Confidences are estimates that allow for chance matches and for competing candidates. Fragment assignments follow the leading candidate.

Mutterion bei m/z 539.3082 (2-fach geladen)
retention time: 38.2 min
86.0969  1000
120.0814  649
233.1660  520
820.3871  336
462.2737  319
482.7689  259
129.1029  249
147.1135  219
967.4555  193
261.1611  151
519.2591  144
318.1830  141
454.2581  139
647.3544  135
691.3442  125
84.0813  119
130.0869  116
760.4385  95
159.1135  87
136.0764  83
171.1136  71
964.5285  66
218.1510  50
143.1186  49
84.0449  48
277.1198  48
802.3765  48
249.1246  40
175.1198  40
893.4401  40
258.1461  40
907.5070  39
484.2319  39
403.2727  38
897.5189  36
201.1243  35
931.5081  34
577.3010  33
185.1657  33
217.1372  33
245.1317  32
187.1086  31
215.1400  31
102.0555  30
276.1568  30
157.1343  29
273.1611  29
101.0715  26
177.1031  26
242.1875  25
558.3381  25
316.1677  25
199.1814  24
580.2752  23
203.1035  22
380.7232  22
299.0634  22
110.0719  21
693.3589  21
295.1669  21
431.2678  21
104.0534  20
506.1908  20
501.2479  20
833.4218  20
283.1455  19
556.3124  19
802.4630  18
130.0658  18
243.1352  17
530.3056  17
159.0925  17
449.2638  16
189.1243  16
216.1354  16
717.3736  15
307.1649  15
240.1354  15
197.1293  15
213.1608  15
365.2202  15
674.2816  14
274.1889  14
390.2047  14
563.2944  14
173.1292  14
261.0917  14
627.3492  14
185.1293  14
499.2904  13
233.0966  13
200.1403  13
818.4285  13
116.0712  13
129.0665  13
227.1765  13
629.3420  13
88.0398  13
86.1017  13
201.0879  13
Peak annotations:
84.0449 → imm(E-H2O)
84.0813 → imm(K-NH3)
86.0969 → imm(L/I)
102.0555 → imm(E)
120.0814 → imm(F)
129.1029 → y1-H2O
130.0869 → y1-NH3
143.1186 → a2
147.1135 → y1
159.0925 → imm(W)
171.1136 → b2
233.1660 → int. FL-CO
242.1875 → int. LK
258.1461 → y2-H2O
261.1611 → int. FL
276.1568 → y2
318.1830 → b3
380.7232 → y6++
403.2727 → a4
431.2678 → b4
454.2581 → y7++
482.7689 → y8++
501.2479 → y4-H2O
519.2591 → y4
530.3056 → precursor-H2O++
629.3420 → y5-H2O
647.3544 → y5
760.4385 → y6
802.4630 → b7
907.5070 → y7
931.5081 → b8
964.5285 → y8
Rank 1: LGFLKGWEK (0.99)
Monoisotopic mass: 1076.6019 Da
Explained intensity: 64%
Residues the ladder does not order: G6-W7

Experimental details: Proteins were digested with trypsin. Setup: Orbitrap Fusion Lumos, HCD.